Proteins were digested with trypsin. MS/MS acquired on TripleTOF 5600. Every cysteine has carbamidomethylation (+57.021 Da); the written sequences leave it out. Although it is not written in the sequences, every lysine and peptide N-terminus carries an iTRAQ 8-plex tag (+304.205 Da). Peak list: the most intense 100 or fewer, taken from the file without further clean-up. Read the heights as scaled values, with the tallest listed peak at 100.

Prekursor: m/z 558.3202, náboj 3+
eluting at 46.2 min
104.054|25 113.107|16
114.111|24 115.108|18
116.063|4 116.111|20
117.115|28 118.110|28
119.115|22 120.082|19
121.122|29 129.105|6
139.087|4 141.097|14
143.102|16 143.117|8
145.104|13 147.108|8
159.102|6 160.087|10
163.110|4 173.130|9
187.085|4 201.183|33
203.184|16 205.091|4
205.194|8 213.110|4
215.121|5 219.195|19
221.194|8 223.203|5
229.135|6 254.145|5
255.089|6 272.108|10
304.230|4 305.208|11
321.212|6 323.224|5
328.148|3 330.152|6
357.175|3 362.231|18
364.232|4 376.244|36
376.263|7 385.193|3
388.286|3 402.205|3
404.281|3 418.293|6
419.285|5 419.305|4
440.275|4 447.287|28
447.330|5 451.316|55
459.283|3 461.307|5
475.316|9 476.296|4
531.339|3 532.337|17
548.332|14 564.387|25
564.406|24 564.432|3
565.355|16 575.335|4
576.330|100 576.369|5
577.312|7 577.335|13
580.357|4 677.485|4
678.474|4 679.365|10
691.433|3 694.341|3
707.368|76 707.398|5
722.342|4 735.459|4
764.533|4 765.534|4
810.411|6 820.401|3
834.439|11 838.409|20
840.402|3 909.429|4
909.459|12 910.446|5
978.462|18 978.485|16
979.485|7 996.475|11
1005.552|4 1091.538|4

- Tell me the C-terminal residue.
  Lysine, written K.

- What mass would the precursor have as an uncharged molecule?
  Multiplying (m/z − 1.00728) by 3 gives a neutral mass of 1671.939 Da.

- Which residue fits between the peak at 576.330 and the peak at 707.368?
  Observed difference: 131.038. Matching residue: methionine (M). Residue mass: 131.040.

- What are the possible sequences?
  1. AAEMMASLLK (prob. 99%)

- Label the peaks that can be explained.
  imm(M)	104.054
reporter	113.107
reporter	114.111
reporter	115.108
reporter	116.111
reporter	117.115
reporter	118.110
reporter	119.115
reporter	121.122
b1	376.244
a2	419.285
b2	447.287
y1	451.316
a3	548.332
y2	564.406
b3	576.330
b3 M+1	577.335
y3	677.485
b4	707.368
y4	764.533
y4 M+1	765.534
a5	810.411
b5-H2O	820.401
b5	838.409
b6	909.459
b7-H2O	978.462
b7	996.475
b8-H2O	1091.538